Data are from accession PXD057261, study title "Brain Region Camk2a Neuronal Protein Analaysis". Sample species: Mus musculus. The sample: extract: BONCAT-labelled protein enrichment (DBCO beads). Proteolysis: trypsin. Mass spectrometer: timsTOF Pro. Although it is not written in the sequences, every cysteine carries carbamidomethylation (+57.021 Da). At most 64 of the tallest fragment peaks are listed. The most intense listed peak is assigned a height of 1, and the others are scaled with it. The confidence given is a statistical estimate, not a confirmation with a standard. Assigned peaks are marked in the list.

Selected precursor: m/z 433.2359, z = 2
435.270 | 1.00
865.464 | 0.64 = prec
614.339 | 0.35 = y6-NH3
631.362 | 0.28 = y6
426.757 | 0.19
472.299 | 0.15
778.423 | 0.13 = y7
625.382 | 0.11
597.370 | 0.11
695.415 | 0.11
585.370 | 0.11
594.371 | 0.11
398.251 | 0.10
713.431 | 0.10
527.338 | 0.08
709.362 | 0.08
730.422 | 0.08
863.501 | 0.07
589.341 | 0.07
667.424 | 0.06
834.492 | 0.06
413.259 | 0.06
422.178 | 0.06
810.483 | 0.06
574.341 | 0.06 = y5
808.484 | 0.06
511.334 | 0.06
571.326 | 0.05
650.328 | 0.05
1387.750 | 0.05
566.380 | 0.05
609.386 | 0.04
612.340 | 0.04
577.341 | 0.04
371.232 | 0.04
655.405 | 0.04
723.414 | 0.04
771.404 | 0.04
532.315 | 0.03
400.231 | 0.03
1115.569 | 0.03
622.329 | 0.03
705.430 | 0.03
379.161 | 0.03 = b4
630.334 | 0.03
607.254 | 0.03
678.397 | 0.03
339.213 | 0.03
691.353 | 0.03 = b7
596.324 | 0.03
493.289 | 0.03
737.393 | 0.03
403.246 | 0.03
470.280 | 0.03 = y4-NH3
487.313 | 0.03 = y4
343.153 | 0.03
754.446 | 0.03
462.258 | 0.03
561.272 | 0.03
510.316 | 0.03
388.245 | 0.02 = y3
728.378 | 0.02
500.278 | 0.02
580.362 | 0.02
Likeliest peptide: SFGSVGRR
Conf.: 99%
Modified residues: none | Molecular formula: C36H60N14O11 | Calculated monoisotopic mass: 864.4566 Da | Explained intensity: 29% | Bonds covered: 6 of 7 | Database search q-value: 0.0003 | Protein match: Centrosomal protein of 170 kDa protein B (Cep170b, Q80U49) | Location: 487-494 | Precursor neutral mass: 864.457 Da